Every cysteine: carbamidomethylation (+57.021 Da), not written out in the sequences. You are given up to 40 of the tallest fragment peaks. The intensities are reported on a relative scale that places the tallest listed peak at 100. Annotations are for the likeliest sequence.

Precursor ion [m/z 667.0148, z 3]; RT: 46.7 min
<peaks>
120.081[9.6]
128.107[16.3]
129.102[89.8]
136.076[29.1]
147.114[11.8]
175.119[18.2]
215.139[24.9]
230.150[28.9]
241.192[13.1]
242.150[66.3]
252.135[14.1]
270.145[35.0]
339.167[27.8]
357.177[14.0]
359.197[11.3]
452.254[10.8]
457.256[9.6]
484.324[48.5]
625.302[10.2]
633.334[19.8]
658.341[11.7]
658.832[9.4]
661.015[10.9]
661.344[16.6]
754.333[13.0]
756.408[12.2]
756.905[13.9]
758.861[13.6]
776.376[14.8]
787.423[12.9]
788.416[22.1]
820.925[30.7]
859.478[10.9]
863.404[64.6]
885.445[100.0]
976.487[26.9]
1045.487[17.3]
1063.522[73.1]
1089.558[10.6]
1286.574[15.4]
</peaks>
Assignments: 175.119 is y1 +R, 484.324 is y4 +PLV, 756.408 is y12++, 820.925 is y13++ +E, 885.445 is y14++ +E, 633.334 is y15+++ +K, 230.150 is b2 +TK, 359.197 is b3 +E, 661.015 is precursor-H2O+++, 661.344 is precursor-NH3+++, 756.905 is y12++ M+1
Potential peptides:
* TKEEEQEWALRDPLVR	90%
Mods: none
Elemental formula: C87H139N25O29
Theoretical neutral mass: 1998.0171 Da
Precursor error: +2.8 ppm
Bond coverage: 6 of 15
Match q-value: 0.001
Neutral mass: 1998.023 Da
Order not fixed by the main ion series: E5-D12, P13-V15

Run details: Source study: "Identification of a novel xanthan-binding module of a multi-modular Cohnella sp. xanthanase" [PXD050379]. Biological source: Cohnella sp. Experimental condition: strain: 56 VKM B-36720; genome: JAZDQE000000000; material: culture supernatant (secretome); extract: in-gel tryptic digest. The protease here was trypsin. Instrument: Q Exactive HF; fragmentation: HCD.